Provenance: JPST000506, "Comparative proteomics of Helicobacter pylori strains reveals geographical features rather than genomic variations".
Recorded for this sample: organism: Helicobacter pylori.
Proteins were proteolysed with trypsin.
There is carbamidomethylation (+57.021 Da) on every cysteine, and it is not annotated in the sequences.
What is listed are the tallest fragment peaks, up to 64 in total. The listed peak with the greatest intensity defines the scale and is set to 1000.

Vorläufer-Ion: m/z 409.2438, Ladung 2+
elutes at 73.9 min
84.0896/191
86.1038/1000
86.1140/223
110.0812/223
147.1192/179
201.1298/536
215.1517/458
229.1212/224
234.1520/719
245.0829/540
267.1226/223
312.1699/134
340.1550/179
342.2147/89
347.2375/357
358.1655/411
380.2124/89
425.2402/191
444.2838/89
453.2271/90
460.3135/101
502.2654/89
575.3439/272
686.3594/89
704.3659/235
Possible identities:
#1 IEDLLSK - 0.99
PTMs: none | Matched intensity: 38% | Bond coverage: 6 of 6 | Observed mass: 816.473 Da | Residues the ladder does not order: none
Fragment matches:
* 147.1192 = y1
* 234.1520 = y2
* 347.2375 = y3
* 460.3135 = y4
* 575.3439 = y5
* 704.3659 = y6
* 358.1655 = b3
* 686.3594 = y6-H2O
* 340.1550 = b3-H2O
* 453.2271 = b4-H2O